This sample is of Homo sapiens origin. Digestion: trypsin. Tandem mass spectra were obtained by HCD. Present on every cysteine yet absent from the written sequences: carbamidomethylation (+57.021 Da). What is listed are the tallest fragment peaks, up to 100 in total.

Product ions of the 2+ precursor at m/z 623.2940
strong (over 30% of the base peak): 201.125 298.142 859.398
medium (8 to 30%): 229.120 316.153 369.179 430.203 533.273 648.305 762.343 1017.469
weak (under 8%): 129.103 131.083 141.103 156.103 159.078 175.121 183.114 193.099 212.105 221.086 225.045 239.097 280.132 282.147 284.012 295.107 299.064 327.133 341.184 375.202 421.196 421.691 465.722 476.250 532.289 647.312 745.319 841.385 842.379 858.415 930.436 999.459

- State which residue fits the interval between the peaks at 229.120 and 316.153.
  Observed difference: 87.033. Matching residue: serine (S). Residue mass: 87.032.

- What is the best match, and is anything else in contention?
    DISAPNDGTAQ[Deamidated]R: 99%

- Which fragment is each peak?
  a2 201.125, y8 859.398, b3-H2O 298.142, b2 229.120, y5 533.273, y8(2+) 430.203, y10 1017.469, y7 762.343, y6 648.305, b4-H2O 369.179, b3 316.153, y1 175.121, y9 930.436, PN internal 212.105, PND internal 327.133, y8-NH3 842.379, y3 375.202, y7-NH3 745.319, SA-CO internal 131.083, y8-NH3(2+) 421.691, y4 476.250, y8-H2O(2+) 421.196, SA internal 159.078, y8-H2O 841.385, y10-H2O 999.459, y9(2+) 465.722

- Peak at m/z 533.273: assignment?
  For m/z 533.273, the assignment is y5: the last 5 residues (GTAQR), charge 1+.